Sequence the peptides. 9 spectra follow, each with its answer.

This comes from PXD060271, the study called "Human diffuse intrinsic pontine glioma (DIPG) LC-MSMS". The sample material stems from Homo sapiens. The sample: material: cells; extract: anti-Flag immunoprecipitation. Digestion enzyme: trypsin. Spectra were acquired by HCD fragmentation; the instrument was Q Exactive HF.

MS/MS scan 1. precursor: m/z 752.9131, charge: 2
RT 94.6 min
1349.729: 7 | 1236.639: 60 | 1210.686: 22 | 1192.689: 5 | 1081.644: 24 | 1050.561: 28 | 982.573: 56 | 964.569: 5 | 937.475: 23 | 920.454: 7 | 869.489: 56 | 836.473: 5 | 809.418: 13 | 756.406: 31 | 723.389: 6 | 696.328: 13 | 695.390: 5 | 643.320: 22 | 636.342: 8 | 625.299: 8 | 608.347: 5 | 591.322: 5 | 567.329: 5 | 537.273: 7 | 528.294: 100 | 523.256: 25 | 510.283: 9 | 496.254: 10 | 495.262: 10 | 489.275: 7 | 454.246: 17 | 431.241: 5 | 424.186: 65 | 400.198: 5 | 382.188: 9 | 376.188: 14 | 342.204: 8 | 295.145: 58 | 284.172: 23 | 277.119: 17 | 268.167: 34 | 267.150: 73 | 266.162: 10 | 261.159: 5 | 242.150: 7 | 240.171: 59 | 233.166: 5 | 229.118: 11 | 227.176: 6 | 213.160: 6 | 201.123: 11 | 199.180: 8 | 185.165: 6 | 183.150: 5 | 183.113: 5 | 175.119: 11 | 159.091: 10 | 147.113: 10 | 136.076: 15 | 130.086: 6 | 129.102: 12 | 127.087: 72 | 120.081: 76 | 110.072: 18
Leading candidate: FFEVILIDPFHK, 99%
Elemental formula: C76H109N15O17; Error: -0.6 ppm; Backbone bonds with an ion: 10 of 11; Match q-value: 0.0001
Marked peaks: y1 at 147.113, y2 at 284.172, y3 at 431.241, y4 at 528.294, y5 at 643.320, y6 at 756.406, y7 at 869.489, y8 at 982.573, y9 at 1081.644, y10 at 1210.686, b2 at 295.145, b3 at 424.186, b4 at 523.256, b5 at 636.342, y1-H2O at 129.102, y1-NH3 at 130.086, y2-H2O at 266.162, y4-H2O at 510.283, y8-H2O at 964.569, a2 at 267.150, a4 at 495.262, a5 at 608.347, internal VI-CO at 185.165, internal IL-CO at 199.180, internal EV-CO at 201.123, internal VI at 213.160, internal IL at 227.176, internal EV at 229.118, internal FE at 277.119, internal EVI at 342.204, internal FEV at 376.188, internal PFH at 382.188, internal FEVI at 489.275, immonium H at 110.072, immonium F at 120.081

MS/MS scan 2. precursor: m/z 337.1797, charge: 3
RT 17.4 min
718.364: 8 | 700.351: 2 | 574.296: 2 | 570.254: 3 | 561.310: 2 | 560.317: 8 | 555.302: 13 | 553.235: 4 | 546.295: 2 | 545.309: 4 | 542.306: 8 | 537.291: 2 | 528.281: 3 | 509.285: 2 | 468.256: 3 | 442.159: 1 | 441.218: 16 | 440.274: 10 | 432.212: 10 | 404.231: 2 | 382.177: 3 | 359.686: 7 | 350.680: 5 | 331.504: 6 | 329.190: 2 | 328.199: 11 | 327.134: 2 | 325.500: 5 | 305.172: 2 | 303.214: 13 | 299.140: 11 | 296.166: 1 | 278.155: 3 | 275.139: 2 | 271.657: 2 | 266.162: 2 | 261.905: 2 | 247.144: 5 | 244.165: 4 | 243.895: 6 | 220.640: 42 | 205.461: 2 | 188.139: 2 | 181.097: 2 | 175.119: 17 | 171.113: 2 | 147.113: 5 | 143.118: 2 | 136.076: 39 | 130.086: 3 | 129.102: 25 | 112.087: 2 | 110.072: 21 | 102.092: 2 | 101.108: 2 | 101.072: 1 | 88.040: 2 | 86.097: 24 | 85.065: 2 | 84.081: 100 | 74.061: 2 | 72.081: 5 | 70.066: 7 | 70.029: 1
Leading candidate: KYYDHKR, 99%
Elemental formula: C46H68N14O12; Error: +3.1 ppm; Backbone bonds with an ion: 6 of 6; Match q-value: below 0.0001
Marked peaks: y1 at 175.119, y2 at 303.214, y3 at 440.274, y3²⁺ at 220.640, y4 at 555.302, y4²⁺ at 278.155, y5 at 718.364, y5²⁺ at 359.686, y6²⁺ at 441.218, b4 at 570.254, y4-H2O at 537.291, y5-H2O at 700.351, y5-H2O²⁺ at 350.680, y6-H2O²⁺ at 432.212, b2-NH3 at 275.139, b4-NH3 at 553.235, a1 at 101.108, parent-NH3³⁺ at 331.504, internal HK at 266.162, internal YY-CO at 299.140, internal YY at 327.134, internal YYD at 442.159, immonium K-NH3 at 84.081, immonium D at 88.040, immonium H at 110.072, immonium R-NH3 at 112.087, immonium Y at 136.076

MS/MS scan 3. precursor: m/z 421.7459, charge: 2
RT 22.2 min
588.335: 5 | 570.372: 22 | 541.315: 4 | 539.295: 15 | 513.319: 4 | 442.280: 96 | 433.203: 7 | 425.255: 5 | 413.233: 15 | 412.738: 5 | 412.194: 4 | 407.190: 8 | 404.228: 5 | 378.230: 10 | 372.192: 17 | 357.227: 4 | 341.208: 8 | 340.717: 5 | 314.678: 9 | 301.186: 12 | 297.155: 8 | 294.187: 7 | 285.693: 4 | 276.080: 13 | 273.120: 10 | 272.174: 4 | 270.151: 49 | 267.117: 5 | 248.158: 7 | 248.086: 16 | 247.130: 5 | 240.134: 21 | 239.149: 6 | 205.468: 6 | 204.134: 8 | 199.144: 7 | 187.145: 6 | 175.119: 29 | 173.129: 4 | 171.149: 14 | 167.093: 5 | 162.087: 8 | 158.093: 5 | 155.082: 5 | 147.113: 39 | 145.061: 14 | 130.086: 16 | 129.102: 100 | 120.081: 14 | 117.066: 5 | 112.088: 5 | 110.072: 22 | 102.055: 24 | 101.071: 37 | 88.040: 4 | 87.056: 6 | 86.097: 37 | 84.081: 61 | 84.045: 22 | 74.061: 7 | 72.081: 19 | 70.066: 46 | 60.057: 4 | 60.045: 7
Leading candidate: SGQKPGLR, 95%
Elemental formula: C35H63N13O11; Error: +0.3 ppm; Backbone bonds with an ion: 5 of 7; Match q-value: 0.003
Marked peaks: y1 at 175.119, y4 at 442.280, y5 at 570.372, y5²⁺ at 285.693, y7²⁺ at 378.230, b2 at 145.061, b3 at 273.120, y1-NH3 at 158.093, y4-NH3 at 425.255, y6-NH3²⁺ at 341.208, a1 at 60.045, a2 at 117.066, parent-H2O²⁺ at 412.738, parent-NH3²⁺ at 413.233, immonium P at 70.066, immonium Q-NH3 at 84.045, immonium K-NH3 at 84.081, immonium L/I at 86.097, immonium Q at 101.071, immonium R-NH3 at 112.088

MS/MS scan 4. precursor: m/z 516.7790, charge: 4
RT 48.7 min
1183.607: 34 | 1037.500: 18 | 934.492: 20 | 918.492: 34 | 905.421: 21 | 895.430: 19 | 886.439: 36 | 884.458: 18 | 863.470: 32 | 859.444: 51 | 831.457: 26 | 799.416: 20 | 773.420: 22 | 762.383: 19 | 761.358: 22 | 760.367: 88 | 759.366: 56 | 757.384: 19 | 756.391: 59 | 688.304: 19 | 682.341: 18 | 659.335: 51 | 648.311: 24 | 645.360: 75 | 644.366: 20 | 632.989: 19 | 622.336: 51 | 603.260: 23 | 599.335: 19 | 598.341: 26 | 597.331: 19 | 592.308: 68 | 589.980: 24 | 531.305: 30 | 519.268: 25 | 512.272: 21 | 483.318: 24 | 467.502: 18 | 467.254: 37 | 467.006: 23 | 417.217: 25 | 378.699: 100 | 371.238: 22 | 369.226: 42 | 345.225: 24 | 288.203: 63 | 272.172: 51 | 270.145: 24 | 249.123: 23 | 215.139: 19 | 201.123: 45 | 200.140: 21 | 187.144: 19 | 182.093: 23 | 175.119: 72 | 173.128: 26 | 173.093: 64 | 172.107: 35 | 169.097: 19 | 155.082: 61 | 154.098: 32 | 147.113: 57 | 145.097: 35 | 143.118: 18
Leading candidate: QAPGLSQAKPSLPDRNDAAK, 90%
Elemental formula: C87H146N28O30; Error: +5.3 ppm; Backbone bonds with an ion: 8 of 19; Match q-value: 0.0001
Marked peaks: y1 at 147.113, y3²⁺ at 145.097, y8 at 886.439, y11 at 1183.607, y11²⁺ at 592.308, y15²⁺ at 799.416, y17²⁺ at 884.458, y17³⁺ at 589.980, y18³⁺ at 622.336, y18⁴⁺ at 467.006, b5 at 467.254, b7 at 682.341, y2-H2O at 200.140, y2-NH3 at 201.123, b2-H2O at 182.093, b9-H2O at 863.470, a2 at 172.107, parent-H2O⁴⁺ at 512.272

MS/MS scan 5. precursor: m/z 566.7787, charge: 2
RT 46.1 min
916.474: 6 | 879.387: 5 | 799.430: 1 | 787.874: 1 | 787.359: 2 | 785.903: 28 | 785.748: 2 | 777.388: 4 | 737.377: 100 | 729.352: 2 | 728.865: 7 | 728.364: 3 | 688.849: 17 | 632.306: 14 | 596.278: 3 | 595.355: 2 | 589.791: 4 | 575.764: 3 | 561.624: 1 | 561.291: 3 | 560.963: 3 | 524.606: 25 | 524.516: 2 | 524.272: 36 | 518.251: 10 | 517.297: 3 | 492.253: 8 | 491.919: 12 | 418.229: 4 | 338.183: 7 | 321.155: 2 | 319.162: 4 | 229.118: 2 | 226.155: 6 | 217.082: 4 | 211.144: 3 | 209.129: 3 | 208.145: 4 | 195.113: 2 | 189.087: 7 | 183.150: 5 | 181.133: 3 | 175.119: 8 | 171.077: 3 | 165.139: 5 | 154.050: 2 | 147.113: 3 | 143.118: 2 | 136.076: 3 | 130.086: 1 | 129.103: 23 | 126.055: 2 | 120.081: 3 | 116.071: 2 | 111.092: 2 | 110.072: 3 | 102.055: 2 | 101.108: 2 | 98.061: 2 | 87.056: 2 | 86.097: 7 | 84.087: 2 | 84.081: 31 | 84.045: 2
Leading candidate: SEGDNIVVGDK, 90%
Elemental formula: C46H77N13O20; Error: +1.8 ppm; Backbone bonds with an ion: 5 of 10; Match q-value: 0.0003
Marked peaks: y1 at 147.113, y3 at 319.162, y4 at 418.229, y5 at 517.297, y9 at 916.474, b2 at 217.082, y1-H2O at 129.103, y1-NH3 at 130.086, a2 at 189.087, immonium E-H2O at 84.045, immonium K-NH3 at 84.081, immonium L/I at 86.097, immonium N at 87.056, immonium K at 101.108, immonium E at 102.055

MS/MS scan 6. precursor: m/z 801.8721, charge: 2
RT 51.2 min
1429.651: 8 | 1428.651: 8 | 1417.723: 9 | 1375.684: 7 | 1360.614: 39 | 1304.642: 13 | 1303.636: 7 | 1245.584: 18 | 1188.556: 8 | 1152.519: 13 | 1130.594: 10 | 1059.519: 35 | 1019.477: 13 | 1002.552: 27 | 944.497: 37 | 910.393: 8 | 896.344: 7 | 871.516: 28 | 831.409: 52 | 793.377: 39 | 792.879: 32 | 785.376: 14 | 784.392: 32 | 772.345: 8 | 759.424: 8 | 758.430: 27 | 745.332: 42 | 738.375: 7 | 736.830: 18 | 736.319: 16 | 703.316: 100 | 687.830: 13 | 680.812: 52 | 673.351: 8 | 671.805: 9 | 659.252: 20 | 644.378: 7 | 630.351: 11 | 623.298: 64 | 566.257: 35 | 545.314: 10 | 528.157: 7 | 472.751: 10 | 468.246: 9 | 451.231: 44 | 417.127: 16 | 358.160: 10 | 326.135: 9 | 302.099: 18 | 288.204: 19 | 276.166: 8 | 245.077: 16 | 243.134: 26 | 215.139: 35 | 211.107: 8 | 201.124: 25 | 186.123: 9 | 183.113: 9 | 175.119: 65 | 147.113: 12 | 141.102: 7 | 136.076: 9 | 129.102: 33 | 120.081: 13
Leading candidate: IEDGEDLKHDFER, 99%
Elemental formula: C68H103N19O26; Error: -1.6 ppm; Backbone bonds with an ion: 11 of 12; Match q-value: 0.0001
Marked peaks: y1 at 175.119, y3 at 451.231, y4 at 566.257, y5 at 703.316, y6 at 831.409, y7 at 944.497, y7²⁺ at 472.751, y8 at 1059.519, y9 at 1188.556, y10 at 1245.584, y10²⁺ at 623.298, y11 at 1360.614, y11²⁺ at 680.812, y12²⁺ at 745.332, b2 at 243.134, b3 at 358.160, b6 at 659.252, b7 at 772.345, b10 at 1152.519, y11-H2O²⁺ at 671.805, y12-H2O²⁺ at 736.319, b9-H2O at 1019.477, a2 at 215.139, parent-H2O²⁺ at 792.879, internal ED at 245.077, internal EDG at 302.099, internal DGED at 417.127, immonium F at 120.081, parent-H2O²⁺ M+1 at 793.377

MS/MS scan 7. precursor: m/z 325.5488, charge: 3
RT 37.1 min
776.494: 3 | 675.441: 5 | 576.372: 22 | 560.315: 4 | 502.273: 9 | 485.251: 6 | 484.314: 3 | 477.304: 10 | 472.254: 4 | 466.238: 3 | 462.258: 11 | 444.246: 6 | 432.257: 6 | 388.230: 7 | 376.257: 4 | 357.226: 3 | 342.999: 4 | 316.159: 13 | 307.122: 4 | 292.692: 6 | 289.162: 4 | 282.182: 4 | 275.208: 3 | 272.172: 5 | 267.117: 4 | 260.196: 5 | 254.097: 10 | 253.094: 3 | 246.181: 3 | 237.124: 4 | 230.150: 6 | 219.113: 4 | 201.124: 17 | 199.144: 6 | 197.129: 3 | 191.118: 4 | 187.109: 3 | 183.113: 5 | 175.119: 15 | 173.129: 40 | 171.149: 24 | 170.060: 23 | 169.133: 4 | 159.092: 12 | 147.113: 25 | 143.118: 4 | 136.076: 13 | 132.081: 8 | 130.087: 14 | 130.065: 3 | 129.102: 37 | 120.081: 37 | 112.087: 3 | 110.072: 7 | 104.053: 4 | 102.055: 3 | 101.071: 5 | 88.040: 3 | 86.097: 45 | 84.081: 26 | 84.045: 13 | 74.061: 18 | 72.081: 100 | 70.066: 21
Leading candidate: VVTVVTTKK, 99%
Elemental formula: C44H83N11O13; Error: +7.6 ppm; Backbone bonds with an ion: 7 of 8; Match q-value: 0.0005
Marked peaks: y1 at 147.113, y1²⁺ at 74.061, y2 at 275.208, y3 at 376.257, y4 at 477.304, y5 at 576.372, y6 at 675.441, y7 at 776.494, b2 at 199.144, y1-H2O at 129.102, y1-NH3 at 130.087, y4-H2O²⁺ at 230.150, b3-H2O at 282.182, a2 at 171.149, immonium V at 72.081, immonium K-NH3 at 84.081

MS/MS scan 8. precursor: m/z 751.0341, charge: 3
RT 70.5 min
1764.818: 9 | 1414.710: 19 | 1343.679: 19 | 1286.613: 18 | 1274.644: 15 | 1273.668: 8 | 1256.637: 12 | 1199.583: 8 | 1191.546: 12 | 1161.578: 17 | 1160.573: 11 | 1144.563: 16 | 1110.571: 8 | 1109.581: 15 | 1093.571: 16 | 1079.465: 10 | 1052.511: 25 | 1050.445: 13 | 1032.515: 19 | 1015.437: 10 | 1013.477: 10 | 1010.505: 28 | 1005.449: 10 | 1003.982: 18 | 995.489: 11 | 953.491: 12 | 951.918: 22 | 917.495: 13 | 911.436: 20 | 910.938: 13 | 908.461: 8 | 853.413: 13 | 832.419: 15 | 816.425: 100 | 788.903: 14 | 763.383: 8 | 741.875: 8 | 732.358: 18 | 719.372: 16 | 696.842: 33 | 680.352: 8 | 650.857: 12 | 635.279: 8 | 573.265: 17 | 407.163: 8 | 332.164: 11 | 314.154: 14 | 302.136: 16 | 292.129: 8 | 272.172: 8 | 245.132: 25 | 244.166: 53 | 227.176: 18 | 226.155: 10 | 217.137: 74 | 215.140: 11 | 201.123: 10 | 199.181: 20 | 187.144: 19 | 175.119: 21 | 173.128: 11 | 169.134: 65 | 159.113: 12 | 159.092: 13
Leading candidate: IMSVDYQASFVGHPPGSAYPK, 99%
Elemental formula: C103H151N25O30S; Error: +1.1 ppm; Backbone bonds with an ion: 13 of 20; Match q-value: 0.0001
Marked peaks: y2 at 244.166, y7 at 719.372, y8 at 816.425, y9 at 953.491, y10 at 1010.505, y11 at 1109.581, y12 at 1256.637, y13 at 1343.679, y14 at 1414.710, y16²⁺ at 853.413, y17²⁺ at 910.938, y19²⁺ at 1003.982, b2 at 245.132, b3 at 332.164, y2-H2O at 226.155, y15-NH3²⁺ at 763.383, b3-H2O at 314.154, a2 at 217.137, internal YQ at 292.129, internal SVD at 302.136, internal PPGSAY at 573.265, y17²⁺ M+1 at 911.436

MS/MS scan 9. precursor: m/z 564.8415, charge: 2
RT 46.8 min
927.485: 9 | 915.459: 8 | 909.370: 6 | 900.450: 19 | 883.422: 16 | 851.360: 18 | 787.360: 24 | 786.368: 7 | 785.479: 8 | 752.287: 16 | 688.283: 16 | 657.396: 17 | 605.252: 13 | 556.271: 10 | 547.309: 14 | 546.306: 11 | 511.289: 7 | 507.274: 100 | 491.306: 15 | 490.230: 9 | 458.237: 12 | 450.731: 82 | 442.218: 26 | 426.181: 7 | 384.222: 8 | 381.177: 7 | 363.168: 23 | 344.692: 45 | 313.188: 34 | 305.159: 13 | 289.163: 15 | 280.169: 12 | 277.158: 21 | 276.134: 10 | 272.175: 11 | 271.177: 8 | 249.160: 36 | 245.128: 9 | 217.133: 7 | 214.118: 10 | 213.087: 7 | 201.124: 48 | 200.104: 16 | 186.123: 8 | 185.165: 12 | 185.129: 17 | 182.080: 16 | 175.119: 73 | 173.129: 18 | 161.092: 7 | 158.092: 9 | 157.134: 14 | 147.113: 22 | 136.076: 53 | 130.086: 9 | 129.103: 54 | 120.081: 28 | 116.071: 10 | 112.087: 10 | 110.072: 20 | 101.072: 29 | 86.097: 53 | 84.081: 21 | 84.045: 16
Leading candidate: FPVKPGDLKK, 90%
Elemental formula: C54H89N13O13; Error: -1.6 ppm; Backbone bonds with an ion: 5 of 9; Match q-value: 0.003
Marked peaks: y1 at 147.113, y6 at 657.396, y7 at 785.479, y9²⁺ at 491.306, b2 at 245.128, y1-H2O at 129.103, y1-NH3 at 130.086, a2 at 217.133, immonium K-NH3 at 84.081, immonium L/I at 86.097, immonium F at 120.081